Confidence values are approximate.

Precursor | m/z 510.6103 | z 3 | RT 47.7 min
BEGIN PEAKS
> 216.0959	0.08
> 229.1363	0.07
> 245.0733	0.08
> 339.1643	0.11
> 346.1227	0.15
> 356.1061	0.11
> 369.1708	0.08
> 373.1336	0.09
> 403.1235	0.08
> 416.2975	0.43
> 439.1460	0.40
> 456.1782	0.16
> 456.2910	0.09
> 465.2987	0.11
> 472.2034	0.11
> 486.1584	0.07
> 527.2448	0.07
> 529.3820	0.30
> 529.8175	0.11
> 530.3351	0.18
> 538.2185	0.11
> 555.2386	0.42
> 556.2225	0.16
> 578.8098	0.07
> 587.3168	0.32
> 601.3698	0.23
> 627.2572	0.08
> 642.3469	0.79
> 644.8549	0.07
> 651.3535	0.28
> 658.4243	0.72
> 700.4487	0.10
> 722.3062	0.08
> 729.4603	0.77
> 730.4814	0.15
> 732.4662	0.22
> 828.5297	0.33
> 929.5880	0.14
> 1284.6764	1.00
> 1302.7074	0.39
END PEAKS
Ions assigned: b3-H2O (339.16) | DET internal (346.12) | QDE internal (373.13) | y3 (416.30) | y8-H2O 2+ (456.29) | b4 (472.20) | y4 (529.38) | y9 2+ (529.82) | y10-NH3 2+ (578.81) | y11-H2O 2+ (642.35) | y11 2+ (651.35) | y5 (658.42) | y6 (729.46) | y7 (828.53) | y11-NH3 (1284.68)
Peptide matches:
- EVQDETVAEIIRK, 99%
Modified residues: none; Molecular formula: C65H112N18O24; Precursor mass error: -0.4 ppm; Intensity explained: 58%; Bonds covered: 7 of 12; From protein: Calcineurin-like phosphoesterase (SAMN05444388_102505, A0A1M5JGP1); Residues: 732-744

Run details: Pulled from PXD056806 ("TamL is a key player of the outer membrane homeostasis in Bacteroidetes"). The sample derives from Flavobacterium johnsoniae. The proteins were cleaved with trypsin. What were the spectra measured on? timsTOF Pro.